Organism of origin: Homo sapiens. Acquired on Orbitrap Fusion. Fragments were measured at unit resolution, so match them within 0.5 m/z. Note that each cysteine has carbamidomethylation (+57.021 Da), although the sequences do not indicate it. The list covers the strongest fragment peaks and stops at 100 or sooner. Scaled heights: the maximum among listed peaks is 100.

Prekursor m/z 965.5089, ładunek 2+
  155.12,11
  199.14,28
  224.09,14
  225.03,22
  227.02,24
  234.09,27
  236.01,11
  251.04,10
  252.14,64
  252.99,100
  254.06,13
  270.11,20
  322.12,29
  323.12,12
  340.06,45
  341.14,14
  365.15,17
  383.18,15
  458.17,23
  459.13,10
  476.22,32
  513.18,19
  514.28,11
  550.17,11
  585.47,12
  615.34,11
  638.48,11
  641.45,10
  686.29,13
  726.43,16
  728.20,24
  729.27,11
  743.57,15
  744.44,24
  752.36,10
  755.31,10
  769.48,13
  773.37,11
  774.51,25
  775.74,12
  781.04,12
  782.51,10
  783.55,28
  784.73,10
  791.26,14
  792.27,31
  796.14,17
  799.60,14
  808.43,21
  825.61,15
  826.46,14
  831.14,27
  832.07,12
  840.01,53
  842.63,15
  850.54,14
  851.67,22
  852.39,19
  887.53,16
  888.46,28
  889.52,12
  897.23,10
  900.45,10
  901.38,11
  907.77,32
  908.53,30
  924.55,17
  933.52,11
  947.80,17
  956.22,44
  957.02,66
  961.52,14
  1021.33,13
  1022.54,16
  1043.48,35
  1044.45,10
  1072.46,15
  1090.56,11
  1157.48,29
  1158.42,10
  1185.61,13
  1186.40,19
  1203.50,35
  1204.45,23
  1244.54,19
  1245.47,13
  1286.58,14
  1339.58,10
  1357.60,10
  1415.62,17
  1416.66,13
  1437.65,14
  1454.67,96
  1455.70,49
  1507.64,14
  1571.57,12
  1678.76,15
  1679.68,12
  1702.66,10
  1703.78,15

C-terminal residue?
Lysine, i.e. K.

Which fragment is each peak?
- y1, 155.12
- y2, 252.14
- y3, 365.15
- y6, 744.44
- y9, 1043.48
- y10, 1157.48
- y11, 1244.54
- y12, 1357.60
- y13, 1454.67
- y16++, 907.77
- b2, 252.99
- b3, 340.06
- b4, 476.22
- b6, 686.29
- b7, 773.37
- b11, 1186.40
- b15, 1678.76
- y2-H2O, 234.09
- y6-H2O, 726.43
- y13-NH3, 1437.65
- b3-H2O, 322.12
- b4-H2O, 458.17
- b7-H2O, 755.31
- a2, 225.03
- prec-H2O++, 956.22
- y9 M+1, 1044.45
- y10 M+1, 1158.42
- y11 M+1, 1245.47
- y13 M+1, 1455.70
- b15 M+1, 1679.68

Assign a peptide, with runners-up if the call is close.
DHSK[Label:13C(6)15N(2)]PISNPSDNK[Label:13C(6)15N(2)]ELPK[Label:13C(6)15N(2)]
Reliability: secure

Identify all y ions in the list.
y1, y2, y3, y6, y9, y10, y11, y12, y13 and y16.